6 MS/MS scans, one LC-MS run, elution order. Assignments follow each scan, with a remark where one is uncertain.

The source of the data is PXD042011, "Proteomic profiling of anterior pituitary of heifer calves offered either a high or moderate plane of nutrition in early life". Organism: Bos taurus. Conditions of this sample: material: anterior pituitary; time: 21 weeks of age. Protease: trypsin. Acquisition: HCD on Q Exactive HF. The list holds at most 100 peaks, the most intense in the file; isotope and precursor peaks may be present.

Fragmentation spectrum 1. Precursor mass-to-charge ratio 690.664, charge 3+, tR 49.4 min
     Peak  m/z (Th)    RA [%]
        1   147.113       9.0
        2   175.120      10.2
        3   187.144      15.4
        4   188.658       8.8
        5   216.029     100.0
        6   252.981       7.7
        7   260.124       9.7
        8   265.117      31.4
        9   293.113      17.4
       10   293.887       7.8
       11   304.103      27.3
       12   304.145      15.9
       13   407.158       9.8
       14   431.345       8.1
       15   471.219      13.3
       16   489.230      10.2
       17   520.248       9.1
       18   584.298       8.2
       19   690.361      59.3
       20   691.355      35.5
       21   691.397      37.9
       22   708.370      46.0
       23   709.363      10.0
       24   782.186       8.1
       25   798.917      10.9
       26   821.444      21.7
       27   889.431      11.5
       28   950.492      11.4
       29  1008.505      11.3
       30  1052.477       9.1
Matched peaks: y1 +R 175.120; y6 708.370; y7 +L 821.444; y8 +E 950.492; y15(2+) 889.431; b2 +YE 293.113; b3 +N 407.158; b4 +L 520.248; a2 265.117; internal-ENLN 471.219
Top candidate: YENLNDKDQELGEYLAR (prob. 90%)

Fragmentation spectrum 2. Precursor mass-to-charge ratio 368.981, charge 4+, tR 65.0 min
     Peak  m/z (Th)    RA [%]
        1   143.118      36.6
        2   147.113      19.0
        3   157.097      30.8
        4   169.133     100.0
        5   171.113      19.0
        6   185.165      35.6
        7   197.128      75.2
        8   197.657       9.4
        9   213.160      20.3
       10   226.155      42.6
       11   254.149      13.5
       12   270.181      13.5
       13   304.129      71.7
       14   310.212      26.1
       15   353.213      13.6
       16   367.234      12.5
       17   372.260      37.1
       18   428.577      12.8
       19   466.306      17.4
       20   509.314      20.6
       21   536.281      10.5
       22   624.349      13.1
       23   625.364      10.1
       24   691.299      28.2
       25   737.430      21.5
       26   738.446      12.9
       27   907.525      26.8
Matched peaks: y1 +K 147.113; y3 +PK 372.260; y4 +H 509.314; y5 +D 624.349; y6 +L 737.430; y8 +GL 907.525; b2 +GV 157.097; b3 +P 254.149; b4 +V 353.213; b5 +L 466.306; a3 226.155; internal-LVG 270.181; internal-PVL 310.212
Top candidate: GVPVLVGLLDHPKK picked at isotope +1 (prob. 99%)

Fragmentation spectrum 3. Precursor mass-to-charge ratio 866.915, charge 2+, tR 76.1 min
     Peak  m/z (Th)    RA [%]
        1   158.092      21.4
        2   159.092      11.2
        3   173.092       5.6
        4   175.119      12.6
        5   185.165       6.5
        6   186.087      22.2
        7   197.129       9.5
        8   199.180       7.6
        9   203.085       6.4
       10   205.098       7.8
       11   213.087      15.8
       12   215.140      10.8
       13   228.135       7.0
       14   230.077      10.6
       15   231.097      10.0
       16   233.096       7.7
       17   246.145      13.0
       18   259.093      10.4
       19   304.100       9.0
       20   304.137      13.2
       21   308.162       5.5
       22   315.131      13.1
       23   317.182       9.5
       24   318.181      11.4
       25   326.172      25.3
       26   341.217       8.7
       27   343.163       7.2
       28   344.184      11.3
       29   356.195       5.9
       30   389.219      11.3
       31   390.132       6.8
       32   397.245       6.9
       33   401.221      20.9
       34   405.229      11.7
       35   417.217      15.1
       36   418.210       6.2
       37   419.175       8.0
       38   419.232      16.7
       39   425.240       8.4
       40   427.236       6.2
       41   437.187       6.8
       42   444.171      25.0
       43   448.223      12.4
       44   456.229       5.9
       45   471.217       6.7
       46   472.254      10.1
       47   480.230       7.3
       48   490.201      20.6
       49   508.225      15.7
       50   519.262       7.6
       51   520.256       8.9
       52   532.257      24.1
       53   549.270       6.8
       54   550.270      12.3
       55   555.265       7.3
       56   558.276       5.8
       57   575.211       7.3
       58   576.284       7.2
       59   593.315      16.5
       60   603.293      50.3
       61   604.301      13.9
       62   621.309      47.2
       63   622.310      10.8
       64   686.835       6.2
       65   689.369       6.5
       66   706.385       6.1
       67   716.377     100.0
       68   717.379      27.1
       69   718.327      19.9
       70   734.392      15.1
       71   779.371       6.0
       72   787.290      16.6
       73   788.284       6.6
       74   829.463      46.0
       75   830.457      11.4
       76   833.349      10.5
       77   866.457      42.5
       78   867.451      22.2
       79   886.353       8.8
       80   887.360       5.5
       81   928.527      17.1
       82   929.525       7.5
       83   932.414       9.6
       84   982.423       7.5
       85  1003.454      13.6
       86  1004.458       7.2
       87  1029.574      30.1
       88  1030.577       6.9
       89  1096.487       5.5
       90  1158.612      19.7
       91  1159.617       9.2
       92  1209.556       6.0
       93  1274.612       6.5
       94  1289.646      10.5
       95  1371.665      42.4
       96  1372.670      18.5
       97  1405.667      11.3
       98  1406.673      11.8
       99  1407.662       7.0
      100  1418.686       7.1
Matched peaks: y1 +R 175.119; y3 +VM 405.229; y4 +D 520.256; y6 +PV 716.377; y7 +I 829.463; y8 +V 928.527; y9 +T 1029.574; y10 +E 1158.612; y11 +M 1289.646; y12 +E 1418.686; b2 +[+57.0215]-GA 186.087; b3 +E 315.131; b4 +E 444.171; b5 +M 575.211; b7-H2O 787.290; b8-H2O 886.353; b10-H2O 1096.487; a2 158.092; internal-EEM 390.132; internal-IPVD 425.240; y6 M+1 717.379; b8-H2O M+1 887.360; y8 M+1 929.525; y9 M+1 1030.577; y10 M+1 1159.617
Top candidate: [+57.0215]-GAEEMETVIPVDVMR (prob. 70%)

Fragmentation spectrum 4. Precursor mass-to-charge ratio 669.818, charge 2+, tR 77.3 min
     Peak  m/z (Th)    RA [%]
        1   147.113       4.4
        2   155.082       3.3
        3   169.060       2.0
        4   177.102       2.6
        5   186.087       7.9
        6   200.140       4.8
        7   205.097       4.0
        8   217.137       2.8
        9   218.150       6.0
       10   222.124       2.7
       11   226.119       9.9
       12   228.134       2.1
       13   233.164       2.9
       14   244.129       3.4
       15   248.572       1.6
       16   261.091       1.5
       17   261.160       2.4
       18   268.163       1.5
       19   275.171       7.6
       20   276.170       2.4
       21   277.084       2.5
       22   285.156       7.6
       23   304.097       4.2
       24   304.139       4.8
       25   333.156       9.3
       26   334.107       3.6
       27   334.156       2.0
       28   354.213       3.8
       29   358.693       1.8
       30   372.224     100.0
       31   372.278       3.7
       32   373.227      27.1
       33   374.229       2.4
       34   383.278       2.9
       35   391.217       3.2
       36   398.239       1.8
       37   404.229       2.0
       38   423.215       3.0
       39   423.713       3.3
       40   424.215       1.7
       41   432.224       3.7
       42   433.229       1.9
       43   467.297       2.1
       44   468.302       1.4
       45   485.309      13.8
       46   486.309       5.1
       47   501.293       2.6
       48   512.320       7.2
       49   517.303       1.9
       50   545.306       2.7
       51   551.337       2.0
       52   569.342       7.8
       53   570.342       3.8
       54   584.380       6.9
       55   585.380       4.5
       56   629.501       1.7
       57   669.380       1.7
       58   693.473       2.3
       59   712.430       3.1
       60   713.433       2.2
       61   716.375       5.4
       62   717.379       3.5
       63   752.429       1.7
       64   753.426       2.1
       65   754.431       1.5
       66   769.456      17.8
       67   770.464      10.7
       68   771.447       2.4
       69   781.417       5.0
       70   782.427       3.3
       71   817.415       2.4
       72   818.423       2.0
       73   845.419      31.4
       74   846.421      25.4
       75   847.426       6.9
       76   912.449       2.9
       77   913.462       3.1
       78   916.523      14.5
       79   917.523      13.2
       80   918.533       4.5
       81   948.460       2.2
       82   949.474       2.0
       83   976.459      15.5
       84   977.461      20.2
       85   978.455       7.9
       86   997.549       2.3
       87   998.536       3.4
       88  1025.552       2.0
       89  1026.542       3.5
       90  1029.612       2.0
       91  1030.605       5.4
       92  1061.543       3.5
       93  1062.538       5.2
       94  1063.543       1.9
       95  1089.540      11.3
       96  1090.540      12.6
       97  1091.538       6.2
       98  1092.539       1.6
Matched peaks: no assignments
Top candidate: no reliable match

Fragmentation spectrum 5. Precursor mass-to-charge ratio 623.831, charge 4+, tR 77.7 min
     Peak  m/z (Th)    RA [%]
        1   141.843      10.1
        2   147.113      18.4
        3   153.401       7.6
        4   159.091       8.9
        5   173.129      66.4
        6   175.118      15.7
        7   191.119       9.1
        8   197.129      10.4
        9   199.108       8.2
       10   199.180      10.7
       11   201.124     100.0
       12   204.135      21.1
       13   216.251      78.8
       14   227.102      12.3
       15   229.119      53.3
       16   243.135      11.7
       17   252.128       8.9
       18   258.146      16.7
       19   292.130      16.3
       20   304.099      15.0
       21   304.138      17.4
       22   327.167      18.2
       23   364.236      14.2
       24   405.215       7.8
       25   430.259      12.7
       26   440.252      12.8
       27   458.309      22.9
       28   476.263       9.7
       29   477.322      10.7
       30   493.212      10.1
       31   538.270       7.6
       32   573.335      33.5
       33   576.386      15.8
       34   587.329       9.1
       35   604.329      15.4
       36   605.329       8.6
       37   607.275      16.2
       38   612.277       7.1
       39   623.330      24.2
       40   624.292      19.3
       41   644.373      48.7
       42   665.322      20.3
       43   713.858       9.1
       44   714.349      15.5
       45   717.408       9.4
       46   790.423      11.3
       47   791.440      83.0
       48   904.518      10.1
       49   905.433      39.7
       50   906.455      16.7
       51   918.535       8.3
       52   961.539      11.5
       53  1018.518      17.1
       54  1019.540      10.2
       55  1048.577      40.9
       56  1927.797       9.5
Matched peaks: y1 +K 147.113; y2 +G 204.135; y11(2+) 665.322; y12(2+) +P 713.858; b3 +LLH 364.236; b4 +L 477.322; b5 +V 576.386; b8 +VEN 918.535; y7-H2O 790.423; y8-H2O 905.433; b9-NH3 1048.577; a2 199.180
Top candidate: LLHLVVENFPSYRDVTQFEGK picked at isotope +1 (prob. 90%)

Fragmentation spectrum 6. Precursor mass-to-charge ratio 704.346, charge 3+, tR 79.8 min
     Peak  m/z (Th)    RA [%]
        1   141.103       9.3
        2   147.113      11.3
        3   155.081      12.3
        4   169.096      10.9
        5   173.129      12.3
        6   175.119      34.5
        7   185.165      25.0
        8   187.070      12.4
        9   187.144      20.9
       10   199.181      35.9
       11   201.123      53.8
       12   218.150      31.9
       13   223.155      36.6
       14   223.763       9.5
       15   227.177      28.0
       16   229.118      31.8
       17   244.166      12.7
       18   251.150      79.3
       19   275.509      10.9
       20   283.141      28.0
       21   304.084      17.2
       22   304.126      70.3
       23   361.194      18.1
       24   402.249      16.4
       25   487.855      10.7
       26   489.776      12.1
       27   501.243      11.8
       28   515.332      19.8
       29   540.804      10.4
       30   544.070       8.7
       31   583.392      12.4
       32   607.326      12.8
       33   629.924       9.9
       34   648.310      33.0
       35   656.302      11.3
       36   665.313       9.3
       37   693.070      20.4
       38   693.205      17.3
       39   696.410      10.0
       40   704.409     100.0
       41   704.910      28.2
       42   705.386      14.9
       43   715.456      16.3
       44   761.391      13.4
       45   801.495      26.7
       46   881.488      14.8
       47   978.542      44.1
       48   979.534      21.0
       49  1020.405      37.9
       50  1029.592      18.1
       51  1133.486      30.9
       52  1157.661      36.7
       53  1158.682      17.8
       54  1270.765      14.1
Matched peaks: y2 +KA 218.150; y6 696.410; y8 +GQ 881.488; y9 +P 978.542; y9(2+) 489.776; b6(2+) 304.126; b9 +SYY 1020.405; b10 +L 1133.486; y2-NH3 201.123; internal-PGQ 283.141; internal-PGQFA 501.243; internal-PGQFAF 648.310
Top candidate: AGEDPHSYYLPGQFAFIKA (prob. 90%)